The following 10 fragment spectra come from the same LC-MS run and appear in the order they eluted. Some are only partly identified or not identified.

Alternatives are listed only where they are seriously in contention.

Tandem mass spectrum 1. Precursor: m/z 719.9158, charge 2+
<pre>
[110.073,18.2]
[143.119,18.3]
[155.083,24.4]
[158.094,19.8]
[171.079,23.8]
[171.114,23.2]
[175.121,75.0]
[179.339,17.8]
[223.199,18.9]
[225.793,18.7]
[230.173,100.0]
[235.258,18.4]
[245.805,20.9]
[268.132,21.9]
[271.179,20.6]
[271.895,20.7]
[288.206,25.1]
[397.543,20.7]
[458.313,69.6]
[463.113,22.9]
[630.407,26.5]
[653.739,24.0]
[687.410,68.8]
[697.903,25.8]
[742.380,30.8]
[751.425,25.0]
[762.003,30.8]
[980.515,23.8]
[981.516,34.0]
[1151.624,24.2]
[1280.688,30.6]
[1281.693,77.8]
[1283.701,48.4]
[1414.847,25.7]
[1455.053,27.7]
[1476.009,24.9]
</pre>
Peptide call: TK[+229.1629]YETELGLR [0.99]
Bond coverage: 5 of 9 | Protein: Keratin, type I cuticular Ha1 (Krt31, Q61765)
Ions assigned:
<pre>
[110.073,18.2] ?
[143.119,18.3] ?
[155.083,24.4] ?
[158.094,19.8] y1-NH3
[171.079,23.8] ?
[171.114,23.2] ?
[175.121,75.0] y1
[179.339,17.8] ?
[223.199,18.9] ?
[225.793,18.7] ?
[230.173,100.0] whole tag
[235.258,18.4] ?
[245.805,20.9] ?
[268.132,21.9] ?
[271.179,20.6] y2-NH3
[271.895,20.7] ?
[288.206,25.1] y2
[397.543,20.7] ?
[458.313,69.6] y4
[463.113,22.9] ?
[630.407,26.5] ?
[653.739,24.0] ?
[687.410,68.8] ?
[697.903,25.8] ?
[742.380,30.8] ?
[751.425,25.0] b4
[762.003,30.8] ?
[980.515,23.8] y8
[981.516,34.0] b6
[1151.624,24.2] b8
[1280.688,30.6] ?
[1281.693,77.8] ?
[1283.701,48.4] ?
[1414.847,25.7] ?
[1455.053,27.7] ?
[1476.009,24.9] ?
</pre>

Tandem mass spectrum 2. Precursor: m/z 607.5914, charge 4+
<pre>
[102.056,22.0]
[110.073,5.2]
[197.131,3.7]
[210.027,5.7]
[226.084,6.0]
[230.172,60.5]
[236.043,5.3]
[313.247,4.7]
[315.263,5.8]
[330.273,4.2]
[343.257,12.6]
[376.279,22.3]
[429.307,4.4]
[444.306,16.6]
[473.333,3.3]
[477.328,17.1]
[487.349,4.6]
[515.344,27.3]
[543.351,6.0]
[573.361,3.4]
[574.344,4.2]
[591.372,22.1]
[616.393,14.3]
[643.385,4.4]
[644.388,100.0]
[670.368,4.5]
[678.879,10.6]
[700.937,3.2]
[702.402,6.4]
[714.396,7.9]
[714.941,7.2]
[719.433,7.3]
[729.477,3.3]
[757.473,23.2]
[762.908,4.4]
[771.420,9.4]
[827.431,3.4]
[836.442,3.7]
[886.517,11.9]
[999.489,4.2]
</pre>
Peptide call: [+229.1629]-AQEDEVLQLREELEALRR picked at isotope +1 [0.40]; or none of these [0.60]
Ions assigned:
<pre>
[102.056,22.0] imm E
[110.073,5.2] ?
[197.131,3.7] ?
[210.027,5.7] ?
[226.084,6.0] ?
[230.172,60.5] whole tag
[236.043,5.3] ?
[313.247,4.7] ?
[315.263,5.8] ?
[330.273,4.2] ?
[343.257,12.6] ?
[376.279,22.3] ?
[429.307,4.4] ?
[444.306,16.6] y3
[473.333,3.3] ?
[477.328,17.1] ?
[487.349,4.6] ?
[515.344,27.3] y4
[543.351,6.0] ?
[573.361,3.4] ?
[574.344,4.2] ?
[591.372,22.1] ?
[616.393,14.3] ?
[643.385,4.4] ?
[644.388,100.0] y5
[670.368,4.5] ?
[678.879,10.6] ?
[700.937,3.2] ?
[702.402,6.4] ?
[714.396,7.9] ?
[714.941,7.2] ?
[719.433,7.3] ?
[729.477,3.3] ?
[757.473,23.2] y6
[762.908,4.4] ?
[771.420,9.4] ?
[827.431,3.4] ?
[836.442,3.7] ?
[886.517,11.9] y7
[999.489,4.2] ?
</pre>

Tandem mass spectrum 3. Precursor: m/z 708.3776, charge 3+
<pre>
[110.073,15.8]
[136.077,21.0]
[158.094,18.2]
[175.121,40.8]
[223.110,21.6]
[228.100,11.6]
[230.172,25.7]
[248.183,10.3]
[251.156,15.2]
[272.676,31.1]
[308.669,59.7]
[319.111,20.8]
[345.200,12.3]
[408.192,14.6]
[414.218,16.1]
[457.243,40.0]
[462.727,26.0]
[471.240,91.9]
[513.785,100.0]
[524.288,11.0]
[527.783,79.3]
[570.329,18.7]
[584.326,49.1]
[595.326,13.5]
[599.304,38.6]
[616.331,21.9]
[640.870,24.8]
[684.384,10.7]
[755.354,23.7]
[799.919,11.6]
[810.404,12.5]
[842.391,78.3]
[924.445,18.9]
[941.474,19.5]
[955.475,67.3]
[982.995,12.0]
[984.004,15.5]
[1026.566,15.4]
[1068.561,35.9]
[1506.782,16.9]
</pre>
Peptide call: [+229.1629]-DRDPNNLLISC[+57.0215]AVSYR picked at isotope +1 [0.99]
Bond coverage: 12 of 15
Ions assigned:
<pre>
[110.073,15.8] ?
[136.077,21.0] imm Y
[158.094,18.2] y1-NH3
[175.121,40.8] y1
[223.110,21.6] ?
[228.100,11.6] ?
[230.172,25.7] whole tag
[248.183,10.3] ?
[251.156,15.2] b2²⁺
[272.676,31.1] ?
[308.669,59.7] b3²⁺
[319.111,20.8] int(SC[+57.0215]A)
[345.200,12.3] b1
[408.192,14.6] y3-NH3
[414.218,16.1] b5²⁺
[457.243,40.0] ?
[462.727,26.0] b6-NH3²⁺
[471.240,91.9] b6²⁺
[513.785,100.0] ?
[524.288,11.0] y4
[527.783,79.3] b7²⁺
[570.329,18.7] ?
[584.326,49.1] b8²⁺
[595.326,13.5] y5
[599.304,38.6] b3-NH3
[616.331,21.9] b3
[640.870,24.8] b9²⁺
[684.384,10.7] b10²⁺
[755.354,23.7] y6
[799.919,11.6] b12²⁺
[810.404,12.5] b5-NH3
[842.391,78.3] y7
[924.445,18.9] b6-NH3
[941.474,19.5] b6
[955.475,67.3] y8
[982.995,12.0] ?
[984.004,15.5] ?
[1026.566,15.4] ?
[1068.561,35.9] y9
[1506.782,16.9] y13
</pre>

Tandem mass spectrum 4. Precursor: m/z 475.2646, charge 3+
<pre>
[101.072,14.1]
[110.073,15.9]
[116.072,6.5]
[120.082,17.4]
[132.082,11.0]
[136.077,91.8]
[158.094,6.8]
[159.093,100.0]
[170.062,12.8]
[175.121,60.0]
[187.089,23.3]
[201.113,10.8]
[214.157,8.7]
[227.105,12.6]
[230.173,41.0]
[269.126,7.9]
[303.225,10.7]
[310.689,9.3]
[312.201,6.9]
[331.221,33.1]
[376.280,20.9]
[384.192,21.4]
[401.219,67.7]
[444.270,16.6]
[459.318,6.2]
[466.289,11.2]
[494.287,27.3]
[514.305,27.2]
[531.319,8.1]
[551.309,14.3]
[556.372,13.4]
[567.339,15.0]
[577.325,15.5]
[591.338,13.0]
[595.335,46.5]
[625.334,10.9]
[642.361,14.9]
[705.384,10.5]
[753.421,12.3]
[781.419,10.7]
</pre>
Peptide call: [+229.1629]-TYTWQIPER picked at isotope +1 [0.99]
Bond coverage: 7 of 8 | Protein: Ceruloplasmin (Cp, Q61147)
Ions assigned:
<pre>
[101.072,14.1] imm Q
[110.073,15.9] ?
[116.072,6.5] ?
[120.082,17.4] ?
[132.082,11.0] ?
[136.077,91.8] imm Y
[158.094,6.8] y1-NH3
[159.093,100.0] imm W
[170.062,12.8] ?
[175.121,60.0] y1
[187.089,23.3] ?
[201.113,10.8] y3²⁺
[214.157,8.7] ?
[227.105,12.6] int(PE)
[230.173,41.0] whole tag
[269.126,7.9] ?
[303.225,10.7] a1
[310.689,9.3] ?
[312.201,6.9] ?
[331.221,33.1] b1
[376.280,20.9] ?
[384.192,21.4] y3-NH3
[401.219,67.7] y3
[444.270,16.6] ?
[459.318,6.2] ?
[466.289,11.2] a2
[494.287,27.3] b2
[514.305,27.2] y4
[531.319,8.1] ?
[551.309,14.3] ?
[556.372,13.4] ?
[567.339,15.0] a3
[577.325,15.5] b3-H2O
[591.338,13.0] ?
[595.335,46.5] b3
[625.334,10.9] y5-NH3
[642.361,14.9] y5
[705.384,10.5] ?
[753.421,12.3] a4
[781.419,10.7] b4
</pre>

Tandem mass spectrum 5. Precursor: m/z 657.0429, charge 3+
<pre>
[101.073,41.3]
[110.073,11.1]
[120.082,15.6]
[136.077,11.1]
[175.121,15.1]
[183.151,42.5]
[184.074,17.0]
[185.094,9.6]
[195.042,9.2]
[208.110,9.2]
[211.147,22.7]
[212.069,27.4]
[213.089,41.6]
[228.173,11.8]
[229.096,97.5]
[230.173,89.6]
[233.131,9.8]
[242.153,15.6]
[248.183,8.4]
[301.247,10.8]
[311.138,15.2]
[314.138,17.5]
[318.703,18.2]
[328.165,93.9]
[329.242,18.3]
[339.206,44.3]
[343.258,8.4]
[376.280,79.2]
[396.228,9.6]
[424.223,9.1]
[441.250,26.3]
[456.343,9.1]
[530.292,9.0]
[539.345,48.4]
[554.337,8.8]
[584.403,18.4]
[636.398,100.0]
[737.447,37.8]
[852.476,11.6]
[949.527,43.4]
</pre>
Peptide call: NNVILQPLQPDTPYK[+229.1629] [0.99]
Bond coverage: 10 of 14 | Protein: Collagen alpha-1(XII) chain (Col12a1, Q60847)
Ions assigned:
<pre>
[101.073,41.3] imm Q
[110.073,11.1] ?
[120.082,15.6] ?
[136.077,11.1] imm Y
[175.121,15.1] ?
[183.151,42.5] int(PL-CO)
[184.074,17.0] ?
[185.094,9.6] int(PD-CO)
[195.042,9.2] ?
[208.110,9.2] ?
[211.147,22.7] int(PL)
[212.069,27.4] b2-NH3
[213.089,41.6] int(PD)
[228.173,11.8] ?
[229.096,97.5] b2
[230.173,89.6] whole tag
[233.131,9.8] ?
[242.153,15.6] int(LQ)
[248.183,8.4] ?
[301.247,10.8] ?
[311.138,15.2] b3-NH3
[314.138,17.5] int(PDT)
[318.703,18.2] y3²⁺
[328.165,93.9] b3
[329.242,18.3] ?
[339.206,44.3] int(LQP)
[343.258,8.4] ?
[376.280,79.2] y1
[396.228,9.6] ?
[424.223,9.1] b4-NH3
[441.250,26.3] b4
[456.343,9.1] ?
[530.292,9.0] y7-H2O²⁺
[539.345,48.4] y2
[554.337,8.8] b5
[584.403,18.4] ?
[636.398,100.0] y3
[737.447,37.8] y4
[852.476,11.6] y5
[949.527,43.4] y6
</pre>

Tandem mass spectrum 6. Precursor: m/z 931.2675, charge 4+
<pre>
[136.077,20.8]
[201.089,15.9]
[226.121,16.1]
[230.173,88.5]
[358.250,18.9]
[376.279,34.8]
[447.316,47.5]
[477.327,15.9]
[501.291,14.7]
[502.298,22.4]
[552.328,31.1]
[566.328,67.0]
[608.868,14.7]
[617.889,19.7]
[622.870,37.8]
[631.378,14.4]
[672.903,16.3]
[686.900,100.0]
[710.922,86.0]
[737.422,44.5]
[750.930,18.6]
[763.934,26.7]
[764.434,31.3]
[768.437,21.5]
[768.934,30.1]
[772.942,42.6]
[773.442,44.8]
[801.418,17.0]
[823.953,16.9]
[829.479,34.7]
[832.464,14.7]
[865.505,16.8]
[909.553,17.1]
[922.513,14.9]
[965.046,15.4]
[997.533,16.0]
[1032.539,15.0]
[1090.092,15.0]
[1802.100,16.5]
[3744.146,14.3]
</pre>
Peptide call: [+229.1629]-K[+229.1629]QC[+57.0215]QQLQTAIAEAEQN[+0.9840]GEMALK[+229.1629]DAK[+229.1629] picked at isotope +1 [0.90]
Bond coverage: 15 of 24 | Protein: Keratin, type II cytoskeletal 79 (Krt79, Q8VED5)
Ions assigned:
<pre>
[136.077,20.8] ?
[201.089,15.9] int(AE)
[226.121,16.1] ?
[230.173,88.5] whole tag
[358.250,18.9] b2²⁺
[376.279,34.8] y1
[447.316,47.5] y2
[477.327,15.9] ?
[501.291,14.7] ?
[502.298,22.4] b4²⁺
[552.328,31.1] ?
[566.328,67.0] b5²⁺
[608.868,14.7] ?
[617.889,19.7] y7²⁺
[622.870,37.8] b6²⁺
[631.378,14.4] ?
[672.903,16.3] ?
[686.900,100.0] b7²⁺
[710.922,86.0] y9²⁺
[737.422,44.5] b8²⁺
[750.930,18.6] ?
[763.934,26.7] b9-H2O²⁺
[764.434,31.3] b9-NH3²⁺
[768.437,21.5] y10²⁺
[768.934,30.1] y10²⁺+i
[772.942,42.6] b9²⁺
[773.442,44.8] b9²⁺+i
[801.418,17.0] ?
[823.953,16.9] y11-NH3²⁺
[829.479,34.7] b10²⁺
[832.464,14.7] y11²⁺
[865.505,16.8] ?
[909.553,17.1] ?
[922.513,14.9] ?
[965.046,15.4] b13²⁺
[997.533,16.0] ?
[1032.539,15.0] y15²⁺
[1090.092,15.0] ?
[1802.100,16.5] ?
[3744.146,14.3] ?
</pre>

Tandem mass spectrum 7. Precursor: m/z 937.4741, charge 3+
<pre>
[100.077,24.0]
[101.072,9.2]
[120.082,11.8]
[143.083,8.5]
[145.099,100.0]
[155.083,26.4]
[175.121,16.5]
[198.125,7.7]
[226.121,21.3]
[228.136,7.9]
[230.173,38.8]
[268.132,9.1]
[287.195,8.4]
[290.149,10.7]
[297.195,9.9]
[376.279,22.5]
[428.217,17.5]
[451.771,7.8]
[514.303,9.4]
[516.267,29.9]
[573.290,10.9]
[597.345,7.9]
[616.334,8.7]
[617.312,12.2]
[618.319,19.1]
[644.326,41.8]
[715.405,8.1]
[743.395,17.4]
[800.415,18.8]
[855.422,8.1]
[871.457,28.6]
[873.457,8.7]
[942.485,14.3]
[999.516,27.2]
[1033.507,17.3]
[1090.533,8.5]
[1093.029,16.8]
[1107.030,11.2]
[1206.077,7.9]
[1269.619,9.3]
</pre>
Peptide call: [+229.1629]-HFPEDLAQQN[+0.9840]LIISNTEAPGDDR [0.25]; or [+229.1629]-HFPEDLAQQNLIISN[+0.9840]TEAPGDDR [0.10]; or [+229.1629]-HFPEDLAQQ[+0.9840]NLIISNTEAPGDDR [0.10]; or [+229.1629]-HFPEDLAQ[+0.9840]QNLIISNTEAPGDDR [0.10]; or none of these [0.45]
Ions assigned (top candidate):
<pre>
[100.077,24.0] ?
[101.072,9.2] imm Q
[120.082,11.8] imm F
[143.083,8.5] ?
[145.099,100.0] ?
[155.083,26.4] ?
[175.121,16.5] y1
[198.125,7.7] ?
[226.121,21.3] ?
[228.136,7.9] ?
[230.173,38.8] whole tag
[268.132,9.1] ?
[287.195,8.4] ?
[290.149,10.7] y2
[297.195,9.9] ?
[376.279,22.5] ?
[428.217,17.5] b5²⁺
[451.771,7.8] ?
[514.303,9.4] b2
[516.267,29.9] ?
[573.290,10.9] ?
[597.345,7.9] ?
[616.334,8.7] ?
[617.312,12.2] ?
[618.319,19.1] ?
[644.326,41.8] ?
[715.405,8.1] ?
[743.395,17.4] ?
[800.415,18.8] ?
[855.422,8.1] b5
[871.457,28.6] ?
[873.457,8.7] ?
[942.485,14.3] ?
[999.516,27.2] ?
[1033.507,17.3] ?
[1090.533,8.5] ?
[1093.029,16.8] ?
[1107.030,11.2] ?
[1206.077,7.9] ?
[1269.619,9.3] y12-H2O
</pre>

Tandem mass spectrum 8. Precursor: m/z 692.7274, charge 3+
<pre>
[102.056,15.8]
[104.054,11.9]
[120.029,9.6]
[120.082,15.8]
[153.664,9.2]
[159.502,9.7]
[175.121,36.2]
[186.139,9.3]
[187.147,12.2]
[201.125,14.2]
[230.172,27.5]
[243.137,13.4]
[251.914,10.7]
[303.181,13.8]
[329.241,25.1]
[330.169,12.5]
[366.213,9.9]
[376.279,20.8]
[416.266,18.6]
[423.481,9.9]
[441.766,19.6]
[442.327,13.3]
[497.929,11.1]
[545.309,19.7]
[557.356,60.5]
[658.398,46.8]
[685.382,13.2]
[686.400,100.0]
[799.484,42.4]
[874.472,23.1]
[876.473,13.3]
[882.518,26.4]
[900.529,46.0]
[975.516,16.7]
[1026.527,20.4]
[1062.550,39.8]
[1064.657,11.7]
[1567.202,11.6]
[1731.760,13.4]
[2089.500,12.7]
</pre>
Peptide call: [+229.1629]-VLDELTLSTTDLEIQR picked at isotope +1 [0.99]
Bond coverage: 14 of 15 | Protein: Keratin, type I cytoskeletal 26 (Krt26, Q3TRJ4)
Ions assigned:
<pre>
[102.056,15.8] imm E
[104.054,11.9] ?
[120.029,9.6] ?
[120.082,15.8] ?
[153.664,9.2] ?
[159.502,9.7] ?
[175.121,36.2] y1
[186.139,9.3] ?
[187.147,12.2] ?
[201.125,14.2] int(LS)
[230.172,27.5] whole tag
[243.137,13.4] int(EL)
[251.914,10.7] ?
[303.181,13.8] y2
[329.241,25.1] b1
[330.169,12.5] int(TDL)
[366.213,9.9] ?
[376.279,20.8] ?
[416.266,18.6] y3
[423.481,9.9] ?
[441.766,19.6] ?
[442.327,13.3] b2
[497.929,11.1] ?
[545.309,19.7] y4
[557.356,60.5] b3
[658.398,46.8] y5
[685.382,13.2] ?
[686.400,100.0] b4
[799.484,42.4] b5
[874.472,23.1] y7
[876.473,13.3] ?
[882.518,26.4] b6-H2O
[900.529,46.0] b6
[975.516,16.7] y8
[1026.527,20.4] ?
[1062.550,39.8] y9
[1064.657,11.7] ?
[1567.202,11.6] ?
[1731.760,13.4] ?
[2089.500,12.7] ?
</pre>

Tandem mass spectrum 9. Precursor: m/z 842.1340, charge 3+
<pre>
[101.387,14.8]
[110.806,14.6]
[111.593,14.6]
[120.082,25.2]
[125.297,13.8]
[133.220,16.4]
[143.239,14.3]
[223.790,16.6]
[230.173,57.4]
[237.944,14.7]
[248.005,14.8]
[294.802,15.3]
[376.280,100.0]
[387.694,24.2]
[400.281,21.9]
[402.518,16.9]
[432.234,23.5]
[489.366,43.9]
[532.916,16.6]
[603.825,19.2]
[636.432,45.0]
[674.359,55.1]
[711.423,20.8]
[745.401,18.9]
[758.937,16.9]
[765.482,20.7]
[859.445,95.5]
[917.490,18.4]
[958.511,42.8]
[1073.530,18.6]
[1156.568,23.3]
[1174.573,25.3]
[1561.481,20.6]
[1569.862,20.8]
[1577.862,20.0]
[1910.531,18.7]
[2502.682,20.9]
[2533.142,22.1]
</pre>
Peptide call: [+229.1629]-SDLEANVDTLIQETEFLK[+229.1629] picked at isotope +1 [0.99]
Bond coverage: 11 of 17 | Protein: Keratin, type II cuticular Hb4 (Krt84, Q99M73)
Ions assigned:
<pre>
[101.387,14.8] ?
[110.806,14.6] ?
[111.593,14.6] ?
[120.082,25.2] imm F
[125.297,13.8] ?
[133.220,16.4] ?
[143.239,14.3] ?
[223.790,16.6] ?
[230.173,57.4] whole tag
[237.944,14.7] ?
[248.005,14.8] ?
[294.802,15.3] ?
[376.280,100.0] y1
[387.694,24.2] ?
[400.281,21.9] ?
[402.518,16.9] ?
[432.234,23.5] b2
[489.366,43.9] y2
[532.916,16.6] ?
[603.825,19.2] ?
[636.432,45.0] y3
[674.359,55.1] b4
[711.423,20.8] ?
[745.401,18.9] b5
[758.937,16.9] ?
[765.482,20.7] y4
[859.445,95.5] b6
[917.490,18.4] ?
[958.511,42.8] b7
[1073.530,18.6] b8
[1156.568,23.3] b9-H2O
[1174.573,25.3] b9
[1561.481,20.6] ?
[1569.862,20.8] ?
[1577.862,20.0] ?
[1910.531,18.7] ?
[2502.682,20.9] ?
[2533.142,22.1] ?
</pre>

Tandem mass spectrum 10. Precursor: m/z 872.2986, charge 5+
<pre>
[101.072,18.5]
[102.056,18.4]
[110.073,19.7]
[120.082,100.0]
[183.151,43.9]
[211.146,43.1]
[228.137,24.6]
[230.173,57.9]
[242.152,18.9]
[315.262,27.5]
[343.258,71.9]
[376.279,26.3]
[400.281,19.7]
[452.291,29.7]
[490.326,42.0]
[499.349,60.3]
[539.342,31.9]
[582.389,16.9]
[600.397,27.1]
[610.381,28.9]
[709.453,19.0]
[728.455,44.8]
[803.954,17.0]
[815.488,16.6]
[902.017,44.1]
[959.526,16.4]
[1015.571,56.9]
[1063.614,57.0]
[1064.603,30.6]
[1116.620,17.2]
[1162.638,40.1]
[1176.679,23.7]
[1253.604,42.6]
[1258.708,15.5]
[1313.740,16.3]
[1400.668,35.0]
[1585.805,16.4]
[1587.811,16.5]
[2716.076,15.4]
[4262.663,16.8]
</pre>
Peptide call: [+229.1629]-GLVTQSEAFPLLQVQLATGGVVDPVHGVHLPQEVAYK[+229.1629] picked at isotope +2 [0.85]; or none of these [0.15]
Bond coverage: 17 of 36 | Protein: Epiplakin (Eppk1, Q8R0W0)
Ions assigned:
<pre>
[101.072,18.5] imm Q
[102.056,18.4] imm E
[110.073,19.7] imm H
[120.082,100.0] imm F
[183.151,43.9] int(PL-CO)
[211.146,43.1] int(PL)
[228.137,24.6] int(QV)
[230.173,57.9] whole tag
[242.152,18.9] int(LQ)
[315.262,27.5] ?
[343.258,71.9] ?
[376.279,26.3] y1
[400.281,19.7] b2
[452.291,29.7] int(PLLQ)
[490.326,42.0] ?
[499.349,60.3] b3
[539.342,31.9] y2
[582.389,16.9] b4-H2O
[600.397,27.1] b4
[610.381,28.9] y3
[709.453,19.0] y4
[728.455,44.8] b5
[803.954,17.0] y12²⁺
[815.488,16.6] b6
[902.017,44.1] y14²⁺
[959.526,16.4] y15²⁺
[1015.571,56.9] b8
[1063.614,57.0] y7
[1064.603,30.6] ?
[1116.620,17.2] ?
[1162.638,40.1] b9
[1176.679,23.7] y8
[1253.604,42.6] ?
[1258.708,15.5] ?
[1313.740,16.3] y9
[1400.668,35.0] ?
[1585.805,16.4] ?
[1587.811,16.5] ?
[2716.076,15.4] ?
[4262.663,16.8] ?
</pre>

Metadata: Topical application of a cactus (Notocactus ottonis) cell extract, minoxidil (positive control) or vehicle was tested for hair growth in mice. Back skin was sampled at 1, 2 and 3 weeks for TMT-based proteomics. Digestion protease: trypsin. Instrument = Q Exactive; fragmentation = HCD.